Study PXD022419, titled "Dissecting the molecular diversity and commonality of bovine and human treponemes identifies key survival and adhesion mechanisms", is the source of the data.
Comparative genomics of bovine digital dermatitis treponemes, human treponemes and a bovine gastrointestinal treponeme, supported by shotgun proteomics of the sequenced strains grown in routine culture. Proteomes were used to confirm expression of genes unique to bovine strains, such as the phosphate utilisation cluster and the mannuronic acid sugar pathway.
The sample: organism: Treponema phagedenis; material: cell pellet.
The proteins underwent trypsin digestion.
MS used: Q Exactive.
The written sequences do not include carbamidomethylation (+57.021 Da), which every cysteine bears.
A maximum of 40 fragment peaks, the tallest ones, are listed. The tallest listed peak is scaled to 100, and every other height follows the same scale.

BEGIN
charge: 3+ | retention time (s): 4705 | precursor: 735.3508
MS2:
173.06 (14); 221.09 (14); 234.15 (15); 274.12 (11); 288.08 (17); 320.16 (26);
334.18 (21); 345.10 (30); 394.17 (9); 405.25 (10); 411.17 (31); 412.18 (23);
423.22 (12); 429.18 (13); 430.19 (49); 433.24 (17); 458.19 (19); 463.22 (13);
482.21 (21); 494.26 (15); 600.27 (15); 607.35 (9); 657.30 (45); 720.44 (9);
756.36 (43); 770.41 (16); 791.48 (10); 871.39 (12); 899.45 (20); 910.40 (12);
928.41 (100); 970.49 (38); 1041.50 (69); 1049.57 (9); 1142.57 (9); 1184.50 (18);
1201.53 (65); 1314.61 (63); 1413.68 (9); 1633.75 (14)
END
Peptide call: N[Deamidated]GDGIIGYVLCIGDVGHNDSK
Probability correct: 95%
Close rivals: nothing close
Mods: deamidation on N1
Calculated monoisotopic mass: 2203.0215 Da
Precursor error: +4.1 ppm
Share of listed intensity explained: 74%
Backbone bonds with an ion: 16 of 20
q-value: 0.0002
Order not shown by the fragments: N1-G2, G7-Y8, N18-D19, S20-K21
Assignments: b2 = 173.06, GY internal = 221.09, y2 = 234.15, LC internal = 274.12, b3 = 288.08, GYV internal = 320.16, IGY internal = 334.18, b4 = 345.10, a5 = 430.19, IGYV internal = 433.24, b5 = 458.19, y4 = 463.22, y5 = 600.27, y6 = 657.30, y7 = 756.36, y8 = 871.39, y9-H2O = 910.40, y9 = 928.41, y10 = 1041.50, y11-NH3 = 1184.50, y11 = 1201.53, y12 = 1314.61, y13 = 1413.68, y15 = 1633.75